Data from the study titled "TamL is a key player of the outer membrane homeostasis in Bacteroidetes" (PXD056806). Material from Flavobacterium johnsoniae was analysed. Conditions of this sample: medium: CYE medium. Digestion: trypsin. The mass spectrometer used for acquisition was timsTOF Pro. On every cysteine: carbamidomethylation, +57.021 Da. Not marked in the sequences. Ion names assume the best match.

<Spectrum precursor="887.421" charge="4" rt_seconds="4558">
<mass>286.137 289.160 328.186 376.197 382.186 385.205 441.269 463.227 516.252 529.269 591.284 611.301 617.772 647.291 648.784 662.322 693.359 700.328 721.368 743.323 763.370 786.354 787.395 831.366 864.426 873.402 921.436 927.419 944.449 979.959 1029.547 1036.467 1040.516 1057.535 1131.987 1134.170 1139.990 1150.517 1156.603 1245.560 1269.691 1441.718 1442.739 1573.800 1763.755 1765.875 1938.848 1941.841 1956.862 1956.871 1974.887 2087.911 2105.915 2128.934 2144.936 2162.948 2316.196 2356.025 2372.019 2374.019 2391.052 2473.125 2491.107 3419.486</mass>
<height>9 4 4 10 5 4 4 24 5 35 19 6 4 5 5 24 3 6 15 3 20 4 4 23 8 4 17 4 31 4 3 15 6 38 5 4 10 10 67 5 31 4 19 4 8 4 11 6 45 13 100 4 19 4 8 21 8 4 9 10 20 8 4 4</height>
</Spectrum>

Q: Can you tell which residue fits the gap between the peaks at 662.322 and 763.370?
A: The gap amounts to 101.048; the matching residue is threonine (T) at residue mass 101.048.

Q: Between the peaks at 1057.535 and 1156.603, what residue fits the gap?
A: Measured gap 99.068 versus residue mass 99.068: a match to valine (V).

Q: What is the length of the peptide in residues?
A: The peptide is 35 residues long.

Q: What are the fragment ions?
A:
- y3, 289.160
- y4, 376.197
- y5, 463.227
- y6, 591.284
- y7, 662.322
- y8, 763.370
- y8++, 382.186
- y9, 864.426
- y10, 921.436
- y11, 1036.467
- y12, 1150.517
- y20, 1974.887
- y21, 2105.915
- y22, 2162.948
- y24, 2391.052
- y25++, 1245.560
- b7, 700.328
- b8, 831.366
- b9, 944.449
- b10, 1057.535
- b11, 1156.603
- b12, 1269.691
- b14, 1441.718
- y13-NH3++, 617.772
- y20-H2O, 1956.871
- y21-H2O, 2087.911
- y22-H2O, 2144.936
- y24-NH3, 2374.019
- y25-NH3, 2473.125
- b9-NH3, 927.419
- b10-NH3, 1040.516
- b17-NH3, 1765.875
- a10, 1029.547
- int. VID, 328.186
- int. VIDG, 385.205
- int. IVID, 441.269

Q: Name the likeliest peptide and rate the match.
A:
1) AIGQSNEMLIVIDGMPINNGNNTNDGTTAQSSGGR (0.99)

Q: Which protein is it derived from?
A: SusC-like TonB-dependent receptor (Fjoh_0403, A5FMY7), residues 172 to 206.

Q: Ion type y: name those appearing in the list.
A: y3, y4, y5, y6, y7, y8, y9, y10, y11, y12, y20, y21, y22, y24 and y25.

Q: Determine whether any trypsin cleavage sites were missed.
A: There are none.

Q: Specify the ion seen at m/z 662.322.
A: m/z 662.322: y7, the last 7 residues (AQSSGGR), charge 1+.